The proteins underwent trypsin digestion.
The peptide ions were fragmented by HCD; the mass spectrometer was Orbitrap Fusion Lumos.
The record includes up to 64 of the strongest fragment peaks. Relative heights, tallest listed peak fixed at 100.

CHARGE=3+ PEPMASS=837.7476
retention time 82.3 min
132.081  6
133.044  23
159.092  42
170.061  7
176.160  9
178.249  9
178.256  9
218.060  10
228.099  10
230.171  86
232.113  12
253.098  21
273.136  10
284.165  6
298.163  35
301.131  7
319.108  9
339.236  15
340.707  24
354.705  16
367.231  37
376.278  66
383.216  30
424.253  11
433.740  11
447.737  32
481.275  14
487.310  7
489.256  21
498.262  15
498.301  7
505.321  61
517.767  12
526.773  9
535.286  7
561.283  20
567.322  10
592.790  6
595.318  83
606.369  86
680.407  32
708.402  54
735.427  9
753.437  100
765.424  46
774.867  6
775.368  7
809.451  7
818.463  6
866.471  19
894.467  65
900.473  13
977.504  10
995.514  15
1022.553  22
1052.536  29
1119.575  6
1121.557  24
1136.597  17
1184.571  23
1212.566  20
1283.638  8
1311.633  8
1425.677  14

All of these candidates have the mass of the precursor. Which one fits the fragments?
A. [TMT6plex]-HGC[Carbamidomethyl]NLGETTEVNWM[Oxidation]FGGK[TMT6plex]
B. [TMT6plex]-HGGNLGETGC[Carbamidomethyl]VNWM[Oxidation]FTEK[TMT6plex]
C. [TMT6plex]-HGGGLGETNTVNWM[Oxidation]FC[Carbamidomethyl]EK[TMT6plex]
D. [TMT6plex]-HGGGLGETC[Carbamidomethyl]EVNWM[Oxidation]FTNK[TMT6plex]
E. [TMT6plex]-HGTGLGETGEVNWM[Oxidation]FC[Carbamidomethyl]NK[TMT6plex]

[TMT6plex]-HGGNLGETGC[Carbamidomethyl]VNWM[Oxidation]FTEK[TMT6plex], option B.

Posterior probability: 0.99
Assigned peaks: {"y1": 376.278, "y2": 505.321, "y3": 606.369, "y4": 753.437, "y5": 900.473, "b1": 367.231, "b2": 424.253, "b3": 481.275, "b4": 595.318, "b4^2": 298.163, "b5": 708.402, "b5^2": 354.705, "b6": 765.424, "b6^2": 383.216, "b7": 894.467, "b7^2": 447.737, "b8": 995.514, "b8^2": 498.262, "b9": 1052.536, "b9^2": 526.773, "b10": 1212.566, "b11": 1311.633, "b12": 1425.677, "y2-18": 487.310, "y4-18": 735.427, "y6-64": 1022.553, "y7-64": 1136.597, "b8-18": 977.504, "b8-18^2": 489.256, "b9-18^2": 517.767, "a1": 339.236, "a4": 567.322, "a5": 680.407, "a7": 866.471, "a10": 1184.571, "a11": 1283.638, "GC[Carbamidomethyl] internal": 218.060, "NW-28 internal": 273.136, "NW internal": 301.131, "TGC[Carbamidomethyl] internal": 319.108, "Imm-C(cam)": 133.044, "Imm-W": 159.092, "tag ion": 230.171}